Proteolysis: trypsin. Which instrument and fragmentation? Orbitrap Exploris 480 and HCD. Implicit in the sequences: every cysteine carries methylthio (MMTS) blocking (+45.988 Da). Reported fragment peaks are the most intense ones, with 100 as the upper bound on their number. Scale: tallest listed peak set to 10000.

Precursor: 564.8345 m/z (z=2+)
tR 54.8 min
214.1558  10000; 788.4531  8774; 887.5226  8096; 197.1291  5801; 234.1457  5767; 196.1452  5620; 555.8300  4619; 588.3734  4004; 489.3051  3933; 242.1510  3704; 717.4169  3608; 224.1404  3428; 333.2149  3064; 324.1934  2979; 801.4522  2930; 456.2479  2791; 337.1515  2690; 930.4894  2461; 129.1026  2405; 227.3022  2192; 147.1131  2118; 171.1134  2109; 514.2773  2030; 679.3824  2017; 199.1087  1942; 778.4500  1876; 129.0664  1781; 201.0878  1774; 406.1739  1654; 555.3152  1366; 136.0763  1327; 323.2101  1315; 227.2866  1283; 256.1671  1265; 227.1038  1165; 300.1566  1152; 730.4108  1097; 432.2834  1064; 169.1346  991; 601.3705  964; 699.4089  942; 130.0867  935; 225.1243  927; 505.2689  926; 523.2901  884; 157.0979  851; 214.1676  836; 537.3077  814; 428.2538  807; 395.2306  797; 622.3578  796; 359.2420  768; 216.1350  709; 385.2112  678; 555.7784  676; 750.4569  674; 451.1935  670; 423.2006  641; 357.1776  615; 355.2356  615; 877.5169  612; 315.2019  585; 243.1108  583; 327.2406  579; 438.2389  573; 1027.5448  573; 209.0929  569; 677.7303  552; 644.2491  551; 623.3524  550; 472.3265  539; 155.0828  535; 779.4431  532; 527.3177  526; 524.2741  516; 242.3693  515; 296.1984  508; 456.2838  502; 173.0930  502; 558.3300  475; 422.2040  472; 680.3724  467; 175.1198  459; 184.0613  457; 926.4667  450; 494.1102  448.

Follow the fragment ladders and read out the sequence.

In neutral form, the 2+ precursor at m/z 564.8345 has a mass of 1127.654 Da.

y-ion series, C-terminus onward, starting at 19.018 (water plus a proton):
y1 147.1131: +128.0953 = K
y2 234.1457: +87.0326 = S
y3 333.2149: +99.0692 = V
y4 432.2834: +99.0685 = V
y5 489.3051: +57.0217 = G
y6 588.3734: +99.0683 = V
y7 717.4169: +129.0435 = E
y8 788.4531: +71.0362 = A
y9 887.5226: +99.0695 = V
Going from the last y ion to the whole peptide (MH+): 241.14 = possibly L/I + Q

That gives [241.14 Da]VAEVGVVSK; these steps do not settle the rest.

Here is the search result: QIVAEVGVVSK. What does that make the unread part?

The gap of 241.14 is QI, calculated 241.143.
Calculated mass 1127.655 Da; observed 1127.654 Da.

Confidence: secure
Annotated peaks: 214.1558 = a(2); 788.4531 = y(8); 887.5226 = y(9); 234.1457 = y(2); 555.8300 = precursor-H2O²⁺; 588.3734 = y(6); 489.3051 = y(5); 242.1510 = b(2); 717.4169 = y(7); 224.1404 = b(2)-H2O; 333.2149 = y(3); 324.1934 = b(3)-NH3; 129.1026 = y(1)-H2O; 147.1131 = y(1); 171.1134 = int. VA; 679.3824 = b(7)-H2O; 778.4500 = b(8)-H2O; 201.0878 = int. AE; 323.2101 = b(3)-H2O; 256.1671 = int. VGV; 300.1566 = int. VAE; 432.2834 = y(4); 699.4089 = y(7)-H2O; 130.0867 = y(1)-NH3; 225.1243 = b(2)-NH3; 523.2901 = b(5)-H2O; 157.0979 = int. VG; 395.2306 = b(4)-NH3; 622.3578 = b(6)-H2O; 216.1350 = y(2)-H2O; 385.2112 = int. EVGV; 357.1776 = int. AEVG; 355.2356 = int. VGVV; 877.5169 = b(9)-H2O; 315.2019 = y(3)-H2O; 524.2741 = b(5)-NH3; 173.0930 = int. AE-CO